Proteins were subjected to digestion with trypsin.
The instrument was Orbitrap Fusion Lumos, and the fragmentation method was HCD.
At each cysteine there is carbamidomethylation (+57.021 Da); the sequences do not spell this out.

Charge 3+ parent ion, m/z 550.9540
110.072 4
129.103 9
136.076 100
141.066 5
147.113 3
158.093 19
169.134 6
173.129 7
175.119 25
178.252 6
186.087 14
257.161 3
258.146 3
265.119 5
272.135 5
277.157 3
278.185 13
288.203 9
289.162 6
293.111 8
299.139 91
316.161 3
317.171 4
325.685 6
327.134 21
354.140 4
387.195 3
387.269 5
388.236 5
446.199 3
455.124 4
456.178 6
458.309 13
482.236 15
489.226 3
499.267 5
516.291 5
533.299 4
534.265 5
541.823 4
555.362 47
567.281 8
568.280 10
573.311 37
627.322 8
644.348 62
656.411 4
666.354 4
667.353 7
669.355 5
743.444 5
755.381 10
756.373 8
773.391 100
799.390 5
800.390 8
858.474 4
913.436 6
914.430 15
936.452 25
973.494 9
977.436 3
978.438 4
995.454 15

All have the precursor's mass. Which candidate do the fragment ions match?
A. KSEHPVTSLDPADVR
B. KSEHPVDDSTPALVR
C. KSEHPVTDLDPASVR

Choice B, KSEHPVDDSTPALVR. b and y ions matched in the spectrum: 3 for A, 11 for B and 4 for C.

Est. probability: 99%
Annotated peaks: H immonium at 110.07, y1-NH3 at 158.09, y1 at 175.12, y2-NH3 at 257.16, y5 2+ at 278.19, SEH internal at 354.14, y3 at 387.27, b8-NH3 2+ at 446.20, y4 at 458.31, b4 at 482.24, b9-H2O 2+ at 489.23, y5 at 555.36, y6 at 656.41, y7 at 743.44, y8 at 858.47, y9 at 973.49, b9-H2O at 977.44, b9 at 995.45
Likely co-fragmented peptide: YYEAGQVNR, charge 2, m/z 550.26; its peaks: y2 at 289.16, b2 at 327.13, b3 at 456.18, y4 at 516.29, y5 at 573.31, y6 at 644.35, y7 at 773.39, y8 at 936.45